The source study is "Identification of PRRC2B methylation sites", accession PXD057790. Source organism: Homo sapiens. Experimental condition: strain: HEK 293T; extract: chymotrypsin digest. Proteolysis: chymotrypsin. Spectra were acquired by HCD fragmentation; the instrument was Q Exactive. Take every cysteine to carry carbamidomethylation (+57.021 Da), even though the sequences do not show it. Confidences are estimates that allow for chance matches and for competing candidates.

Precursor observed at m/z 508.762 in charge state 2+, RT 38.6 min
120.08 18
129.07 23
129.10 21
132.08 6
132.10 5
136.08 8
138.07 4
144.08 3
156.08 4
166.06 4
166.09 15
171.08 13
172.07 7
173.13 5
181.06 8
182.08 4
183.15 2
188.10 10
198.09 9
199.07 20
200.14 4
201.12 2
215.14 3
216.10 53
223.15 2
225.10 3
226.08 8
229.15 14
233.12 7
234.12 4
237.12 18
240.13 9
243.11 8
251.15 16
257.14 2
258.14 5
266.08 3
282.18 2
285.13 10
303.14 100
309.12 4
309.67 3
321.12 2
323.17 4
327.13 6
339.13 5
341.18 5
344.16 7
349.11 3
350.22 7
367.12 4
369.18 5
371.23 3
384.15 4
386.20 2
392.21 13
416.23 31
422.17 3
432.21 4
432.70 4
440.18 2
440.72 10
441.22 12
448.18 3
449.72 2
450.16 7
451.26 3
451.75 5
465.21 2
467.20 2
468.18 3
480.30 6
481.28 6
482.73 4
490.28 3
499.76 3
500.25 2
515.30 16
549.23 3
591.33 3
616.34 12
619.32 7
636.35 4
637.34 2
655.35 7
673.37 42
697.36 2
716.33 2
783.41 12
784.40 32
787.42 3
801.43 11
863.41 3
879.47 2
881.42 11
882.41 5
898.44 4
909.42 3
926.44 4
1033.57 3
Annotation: 120.08 [immonium F], 166.09 [y1], 173.13 [int(TV-CO)], 188.10 [a2], 198.09 [b2-H2O], 199.07 [b2-NH3], 201.12 [int(TV)], 216.10 [b2], 223.15 [int(IH-CO)], 240.13 [int(GTV-H2O)], 243.11 [int(NQ)], 251.15 [int(IH)], 258.14 [int(GTV)], 285.13 [y2-H2O], 303.14 [y2], 327.13 [b3-NH3], 344.16 [b3], 350.22 [int(VIH)], 371.23 [int(GTVI)], 384.15 [b4-NH3], 386.20 [int(QGTV)], 392.21 [y7-H2O++], 416.23 [y3], 449.72 [y8-NH3++], 451.26 [int(TVIH)], 499.76 [prec-H2O++], 500.25 [prec-NH3++], 515.30 [y4], 616.34 [y5], 655.35 [y6-H2O], 673.37 [y6], 783.41 [y7-H2O], 784.40 [y7-NH3], 801.43 [y7], 898.44 [y8-NH3]
Interpretation: TNQGTVIHF, 0.99
Modified residues: none
Chemical formula: C45H69N13O14
Calculated mass: 1015.5087 Da
Backbone bonds with an ion: 7 of 8
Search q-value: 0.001
Source protein: Transcription factor BTF3 (BTF3, P20290)
Location: 110-118
Precursor neutral mass: 1015.509 Da
Order taken from the database: T1-N2